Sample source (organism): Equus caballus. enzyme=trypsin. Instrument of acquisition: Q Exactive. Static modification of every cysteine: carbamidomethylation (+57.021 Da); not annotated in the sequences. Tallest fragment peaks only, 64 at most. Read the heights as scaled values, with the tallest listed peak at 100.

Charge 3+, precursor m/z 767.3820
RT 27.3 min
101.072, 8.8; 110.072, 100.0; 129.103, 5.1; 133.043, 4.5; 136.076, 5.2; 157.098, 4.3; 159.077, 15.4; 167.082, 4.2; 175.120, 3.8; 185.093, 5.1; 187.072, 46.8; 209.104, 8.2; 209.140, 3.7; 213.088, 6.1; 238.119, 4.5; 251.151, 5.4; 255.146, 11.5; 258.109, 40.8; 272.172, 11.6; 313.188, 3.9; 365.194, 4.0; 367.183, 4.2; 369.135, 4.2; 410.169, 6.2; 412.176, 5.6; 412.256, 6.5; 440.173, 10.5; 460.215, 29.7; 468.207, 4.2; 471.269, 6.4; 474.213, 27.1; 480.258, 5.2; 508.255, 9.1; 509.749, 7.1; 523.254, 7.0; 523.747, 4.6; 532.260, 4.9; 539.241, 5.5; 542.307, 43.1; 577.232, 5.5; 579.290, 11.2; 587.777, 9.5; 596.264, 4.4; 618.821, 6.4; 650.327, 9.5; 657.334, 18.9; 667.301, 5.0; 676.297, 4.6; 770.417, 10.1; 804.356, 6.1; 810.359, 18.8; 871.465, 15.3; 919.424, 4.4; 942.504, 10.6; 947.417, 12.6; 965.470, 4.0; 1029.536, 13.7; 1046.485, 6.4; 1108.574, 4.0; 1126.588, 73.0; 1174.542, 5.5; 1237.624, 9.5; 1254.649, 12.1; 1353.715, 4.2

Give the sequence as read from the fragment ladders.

The precursor at m/z 767.3820 with charge 3+ has a neutral mass of 2299.124 Da.

In the y series, reading runs from the C-terminus and begins at water plus a proton (19.018):
y1 175.120: +156.102 = R
y2 272.172: +97.052 = P
y4 471.269: +199.097 = possibly A + Q
y5 542.307: +71.038 = A
y6 657.334: +115.027 = D
y7 770.417: +113.083 = L/I
y8 871.465: +101.048 = T
y9 942.504: +71.039 = A
y10 1029.536: +87.032 = S
y11 1126.588: +97.052 = P
y12 1254.649: +128.061 = Q
y13 1353.715: +99.066 = V
Mass difference, last y ion to MH+: 946.42 = an unassigned stretch

Reading the b ions from the N-terminus, with a proton (1.007) as the start:
b(n) 187.072: +186.065 = possibly W, or A + D, or E + G
b(n) 258.109: +71.037 = A
b(n) 508.255: +250.146 = possibly H + L/I
b(n) 579.290: +71.035 = A
b(n) 650.327: +71.037 = A
b(n) 810.359: +160.032 = C(+57.02)
b(n) 947.417: +137.058 = H
b(n) 1046.485: +99.068 = V
b(n) 1174.542: +128.057 = Q

The steps fix [gap 186.065]A[gap 250.146]AACHVQPSATLDA[gap 199.097]PR, where a mass stands for residues that they leave open. L stands for leucine or isoleucine, which have the same mass.

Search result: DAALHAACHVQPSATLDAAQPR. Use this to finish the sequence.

186.065 = DA (calculated 186.064)
250.146 = LH (calculated 250.143)
199.097 = AQ (calculated 199.096)
Its calculated mass is 2299.113 Da, and the precursor gives 2299.124.

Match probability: 0.99
Fragment annotation:
ion	m/z
immonium Q	101.072
immonium H	110.072
immonium C(cam)	133.043
internal PS-CO	157.098
a2	159.077
internal PS-H2O	167.082
y1	175.120
internal PS	185.093
b2	187.072
internal HA	209.104
internal LH	251.151
y2-NH3	255.146
b3	258.109
y2	272.172
internal HVQ	365.194
internal ACH	369.135
internal HAAC	440.173
internal ACHV	468.207
y4	471.269
b9++	474.213
a5	480.258
b5	508.255
b10++	523.747
y5	542.307
b6	579.290
b11++	587.777
y12-H2O++	618.821
b7	650.327
y6	657.334
y7	770.417
b8	810.359
y8	871.465
a9	919.424
y9	942.504
b9	947.417
y18++	965.470
y10	1029.536
b10	1046.485
y11-H2O	1108.574
y11	1126.588
b11	1174.542
y12-NH3	1237.624
y12	1254.649
y13	1353.715